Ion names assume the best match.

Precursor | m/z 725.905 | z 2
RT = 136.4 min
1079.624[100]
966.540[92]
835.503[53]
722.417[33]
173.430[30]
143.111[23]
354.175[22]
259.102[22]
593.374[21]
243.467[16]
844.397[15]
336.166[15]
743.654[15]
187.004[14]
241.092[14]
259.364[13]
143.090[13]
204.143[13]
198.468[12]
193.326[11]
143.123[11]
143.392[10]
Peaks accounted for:
m/z 241.092: b3-H2O+
m/z 259.102: b3+
m/z 354.175: b4-H2O+
m/z 593.374: y5+
m/z 722.417: y6+
m/z 835.503: y7+
m/z 966.540: y8+
m/z 1079.624: y9+
Peptide call: GNSIIMLEALER[Label:13C(6)]V
Probability correct: 0.99
Formula: C56[13C]6H109N17O20S
Monoisotopic mass: 1449.7957 Da
Cleavages seen: 6 of 12
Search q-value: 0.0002
Precursor neutral mass: 1449.795 Da
Order taken from the database: G1-S3, A9-V13

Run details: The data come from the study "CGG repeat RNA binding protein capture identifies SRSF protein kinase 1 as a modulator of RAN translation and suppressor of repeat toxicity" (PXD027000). The sample comes from Homo sapiens. The proteins were cleaved with trypsin. Fragmentation: HCD; instrument: Orbitrap Fusion.